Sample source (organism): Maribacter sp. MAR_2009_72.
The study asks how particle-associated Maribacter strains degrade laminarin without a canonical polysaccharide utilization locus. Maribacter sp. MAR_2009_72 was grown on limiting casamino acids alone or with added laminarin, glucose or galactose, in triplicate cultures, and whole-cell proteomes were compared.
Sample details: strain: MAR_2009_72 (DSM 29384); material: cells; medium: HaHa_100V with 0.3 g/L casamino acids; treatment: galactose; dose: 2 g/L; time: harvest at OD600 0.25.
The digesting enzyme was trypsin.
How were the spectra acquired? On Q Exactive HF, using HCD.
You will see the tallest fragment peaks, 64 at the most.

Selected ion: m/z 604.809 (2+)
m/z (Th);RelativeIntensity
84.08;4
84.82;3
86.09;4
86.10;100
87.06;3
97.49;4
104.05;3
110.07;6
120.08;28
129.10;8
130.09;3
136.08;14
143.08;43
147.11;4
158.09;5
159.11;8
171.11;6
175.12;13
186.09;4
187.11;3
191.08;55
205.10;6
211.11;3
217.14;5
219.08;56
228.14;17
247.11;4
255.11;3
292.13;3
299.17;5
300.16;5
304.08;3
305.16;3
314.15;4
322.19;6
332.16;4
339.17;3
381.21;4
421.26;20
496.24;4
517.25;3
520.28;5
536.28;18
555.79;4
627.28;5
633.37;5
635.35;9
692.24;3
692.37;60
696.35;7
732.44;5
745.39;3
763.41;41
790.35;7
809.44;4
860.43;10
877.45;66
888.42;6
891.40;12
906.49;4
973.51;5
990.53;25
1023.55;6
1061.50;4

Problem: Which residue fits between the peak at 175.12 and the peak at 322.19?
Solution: For a gap of 147.07, the match is phenylalanine (F), with residue mass 147.07.

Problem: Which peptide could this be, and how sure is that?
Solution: SMINAGVDVFR, firm

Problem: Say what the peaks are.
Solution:
  175.12 y1
  322.19 y2
  421.26 y3
  536.28 y4
  635.35 y5
  692.37 y6
  763.41 y7
  877.45 y8
  990.53 y9
  219.08 b2
  332.16 b3
  517.25 b5
  158.09 y1-NH3
  305.16 y2-NH3
  860.43 y8-NH3
  973.51 y9-NH3
  314.15 b3-H2O
  191.08 a2
  186.09 NA internal
  228.14 IN internal
  299.17 INA internal
  86.10 imm(L/I)
  87.06 imm(N)
  104.05 imm(M)
  120.08 imm(F)